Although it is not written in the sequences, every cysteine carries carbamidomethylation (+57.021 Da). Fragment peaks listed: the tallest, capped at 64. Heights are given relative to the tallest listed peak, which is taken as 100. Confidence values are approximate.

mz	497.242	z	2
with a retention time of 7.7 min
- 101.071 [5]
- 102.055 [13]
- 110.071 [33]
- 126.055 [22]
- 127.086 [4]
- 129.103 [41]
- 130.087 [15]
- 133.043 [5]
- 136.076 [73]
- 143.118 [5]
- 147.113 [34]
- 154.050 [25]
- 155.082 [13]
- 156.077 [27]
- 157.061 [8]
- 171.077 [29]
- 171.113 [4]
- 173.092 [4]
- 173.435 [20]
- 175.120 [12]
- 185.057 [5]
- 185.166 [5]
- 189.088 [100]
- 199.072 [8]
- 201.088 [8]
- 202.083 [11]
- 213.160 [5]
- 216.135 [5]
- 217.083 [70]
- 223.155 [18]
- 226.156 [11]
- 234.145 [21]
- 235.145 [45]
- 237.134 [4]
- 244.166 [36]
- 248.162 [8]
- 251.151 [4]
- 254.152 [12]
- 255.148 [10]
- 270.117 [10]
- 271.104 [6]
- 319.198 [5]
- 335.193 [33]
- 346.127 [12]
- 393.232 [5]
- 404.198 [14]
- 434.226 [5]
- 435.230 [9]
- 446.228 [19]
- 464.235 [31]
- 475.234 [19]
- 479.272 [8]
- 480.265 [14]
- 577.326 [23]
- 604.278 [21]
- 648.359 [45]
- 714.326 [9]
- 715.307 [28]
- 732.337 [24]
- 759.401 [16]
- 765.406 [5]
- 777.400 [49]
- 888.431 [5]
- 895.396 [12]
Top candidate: SEEAIETSK - 99%
PTMs: none
Formula: C40H68N10O19
Monoisotopic mass: 992.4662 Da
Cleavages seen: 6 of 8
Source protein: Cysteine synthase, chloroplastic/chromoplastic (OASB, P47999)
Location: 318-326
Order taken from the database: S1-E2, A4-I5
Interpreted peaks: a2 = 189.09 | b2 = 217.08 | y7 = 777.40 | y6 = 648.36 | y1-H2O = 129.10 | y1 = 147.11 | y3 = 335.19 | y4 = 464.24 | y2 = 234.15 | y4-H2O = 446.23 | y1-NH3 = 130.09 | imm E = 102.06 | b3 = 346.13 | int EA = 201.09 | b2-H2O = 199.07 | y2-H2O = 216.14 | y8-H2O = 888.43 | int EA-CO = 173.09

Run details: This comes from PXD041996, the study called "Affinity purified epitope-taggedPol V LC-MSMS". The sample was prepared from Arabidopsis thaliana. RNA polymerase V was affinity purified from an Arabidopsis thaliana T87 cell line stably expressing FLAG-tagged NRPE1 and analysed by LC-MS/MS to confirm its subunit composition, supporting a cryo-EM structure of the Pol V elongation complex bound to KTF1. A single run was acquired. Sample details: strain: T87 cell line; material: cultured cells; genotype: stably expressing 3xFLAG-10xHis-NRPE1 and GFP; extract: anti-FLAG affinity purified Pol V complex; medium: JPL3 medium. The proteins were cleaved with trypsin. MS/MS on Q Exactive, fragmentation by HCD.